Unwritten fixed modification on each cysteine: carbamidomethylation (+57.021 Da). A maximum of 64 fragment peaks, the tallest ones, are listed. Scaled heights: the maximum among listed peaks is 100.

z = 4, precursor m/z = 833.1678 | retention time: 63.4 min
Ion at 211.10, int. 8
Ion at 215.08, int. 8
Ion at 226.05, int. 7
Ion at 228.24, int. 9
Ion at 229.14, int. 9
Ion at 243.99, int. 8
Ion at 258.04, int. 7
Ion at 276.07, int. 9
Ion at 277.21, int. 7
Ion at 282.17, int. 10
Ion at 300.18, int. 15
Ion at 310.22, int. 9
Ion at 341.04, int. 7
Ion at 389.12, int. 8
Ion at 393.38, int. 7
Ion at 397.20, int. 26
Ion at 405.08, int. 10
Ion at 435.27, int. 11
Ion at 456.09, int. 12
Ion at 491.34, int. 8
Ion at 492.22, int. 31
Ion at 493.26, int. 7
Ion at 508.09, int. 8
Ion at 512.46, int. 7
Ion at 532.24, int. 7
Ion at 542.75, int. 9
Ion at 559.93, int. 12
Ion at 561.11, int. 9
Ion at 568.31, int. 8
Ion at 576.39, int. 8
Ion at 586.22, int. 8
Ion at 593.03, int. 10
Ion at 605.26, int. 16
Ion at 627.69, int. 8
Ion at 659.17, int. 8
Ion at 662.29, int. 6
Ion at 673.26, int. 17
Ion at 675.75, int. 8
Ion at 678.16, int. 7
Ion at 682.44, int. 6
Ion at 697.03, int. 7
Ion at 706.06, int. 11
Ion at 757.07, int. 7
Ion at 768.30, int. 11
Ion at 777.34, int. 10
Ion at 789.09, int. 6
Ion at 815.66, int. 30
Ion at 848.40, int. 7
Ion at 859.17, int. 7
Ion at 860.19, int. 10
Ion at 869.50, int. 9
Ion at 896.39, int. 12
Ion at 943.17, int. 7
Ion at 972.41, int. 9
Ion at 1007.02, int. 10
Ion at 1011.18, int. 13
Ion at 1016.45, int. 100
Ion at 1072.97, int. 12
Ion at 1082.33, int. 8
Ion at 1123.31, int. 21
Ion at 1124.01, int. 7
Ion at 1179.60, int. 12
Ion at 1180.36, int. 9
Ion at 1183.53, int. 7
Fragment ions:
1016.45 → y18²⁺
492.22 → y4
397.20 → b4
1123.31 → y20²⁺
605.26 → y5
300.18 → b3
1179.60 → y21²⁺
1072.97 → y19²⁺
896.39 → y7
768.30 → y6
405.08 → y3
1007.02 → y18-H2O²⁺
276.07 → y2
972.41 → b9
1082.33 → y9
627.69 → y11²⁺
258.04 → y2-H2O
1183.53 → y10
493.26 → y4 13C
Interpretation: GLEPLADYILTLPQDDHLAATADQYISEEK
P(correct): 99%
Modified residues: none; Formula: C148H229N35O52; Monoisotopic mass: 3328.6351 Da; Error: +2.1 ppm; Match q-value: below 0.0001

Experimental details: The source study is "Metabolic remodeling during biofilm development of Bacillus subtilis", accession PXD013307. The analysed material came from Bacillus subtilis subsp. subtilis NCIB 3610 = ATCC 6051 = DSM 10. Sample conditions: strain: NCIB 3610; material: pellicle biofilm cells; time: 28 h. Enzymatic digestion was performed using trypsin. Ion dissociation was performed by HCD. MS2 resolution: low (0.5 m/z tolerance).